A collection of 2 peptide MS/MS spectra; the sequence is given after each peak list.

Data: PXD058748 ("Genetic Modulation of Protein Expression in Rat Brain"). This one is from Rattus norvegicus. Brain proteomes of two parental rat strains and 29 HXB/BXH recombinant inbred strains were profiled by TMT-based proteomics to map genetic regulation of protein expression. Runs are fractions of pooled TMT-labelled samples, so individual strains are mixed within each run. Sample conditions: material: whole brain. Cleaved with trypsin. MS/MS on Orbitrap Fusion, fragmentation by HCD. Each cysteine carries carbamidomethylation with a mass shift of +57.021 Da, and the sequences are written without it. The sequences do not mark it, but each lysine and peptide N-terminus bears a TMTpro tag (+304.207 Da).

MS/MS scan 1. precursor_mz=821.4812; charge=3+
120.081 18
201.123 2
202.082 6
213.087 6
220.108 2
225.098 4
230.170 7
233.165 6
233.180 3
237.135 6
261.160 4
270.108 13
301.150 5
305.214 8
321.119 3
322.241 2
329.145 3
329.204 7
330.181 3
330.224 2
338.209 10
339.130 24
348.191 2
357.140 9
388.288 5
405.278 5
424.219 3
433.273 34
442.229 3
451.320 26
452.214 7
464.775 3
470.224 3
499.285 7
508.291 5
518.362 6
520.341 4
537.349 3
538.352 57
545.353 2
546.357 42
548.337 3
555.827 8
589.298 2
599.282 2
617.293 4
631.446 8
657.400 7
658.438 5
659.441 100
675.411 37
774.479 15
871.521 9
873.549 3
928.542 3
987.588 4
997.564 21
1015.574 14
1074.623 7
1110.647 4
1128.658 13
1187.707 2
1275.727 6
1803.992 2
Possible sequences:
  QLLPDGSLFISNVVHSK (confidence 0.99)
Mods: only the fixed ones
Error: +1.1 ppm
Peak labels:
120.081	imm(F)
201.123	internal-SL
202.082	internal-SN
213.087	internal-PD
225.098	internal-HS
233.165	internal-LF-CO
237.135	internal-VH
261.160	internal-LF
270.108	internal-PDG
301.150	internal-SNV
305.214	intact tag
329.204	y3-H2O++
330.181	internal-SLF-H2O
338.209	y3++
348.191	internal-SLF
357.140	internal-PDGS
405.278	a1
433.273	b1
451.320	y1
470.224	internal-PDGSL
518.362	a2
520.341	y2-H2O
538.352	y2
546.357	b2
617.293	internal-PDGSLF
631.446	a3
657.400	y3-H2O
659.441	b3
675.411	y3
774.479	y4
871.521	b5
873.549	y5
928.542	b6
987.588	y6
997.564	b7-H2O
1015.574	b7
1074.623	y7
1110.647	b8-H2O
1128.658	b8
1187.707	y8
1275.727	b9
1803.992	y14

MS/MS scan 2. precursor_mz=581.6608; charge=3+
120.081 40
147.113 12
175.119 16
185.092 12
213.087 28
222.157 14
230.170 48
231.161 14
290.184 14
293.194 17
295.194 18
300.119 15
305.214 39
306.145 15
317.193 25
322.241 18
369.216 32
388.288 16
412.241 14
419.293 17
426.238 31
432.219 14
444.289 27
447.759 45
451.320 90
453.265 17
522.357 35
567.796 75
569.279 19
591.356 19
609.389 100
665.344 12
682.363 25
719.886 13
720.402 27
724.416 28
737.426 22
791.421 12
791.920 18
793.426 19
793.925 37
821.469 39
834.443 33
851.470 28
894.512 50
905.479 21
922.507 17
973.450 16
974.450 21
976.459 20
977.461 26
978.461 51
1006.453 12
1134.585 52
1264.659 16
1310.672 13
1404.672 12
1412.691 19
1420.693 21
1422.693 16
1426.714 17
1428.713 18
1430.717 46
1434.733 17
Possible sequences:
  RFENAPDSAK (confidence 0.99)
Mods: only the fixed ones
Error: -0.1 ppm
Peak labels:
120.081	imm(F)
185.092	internal-PD-CO
213.087	internal-PD
231.161	b1++
300.119	internal-PDS
305.214	intact tag
369.216	b3++
426.238	b4++
451.320	y1
522.357	y2
567.796	b7++
591.356	b2-NH3
609.389	y3
720.402	b3-NH3
724.416	y4
737.426	b3
821.469	y5
834.443	b4-NH3
851.470	b4
894.512	a5
905.479	b5-NH3
922.507	b5
1134.585	b7
1264.659	y9-H2O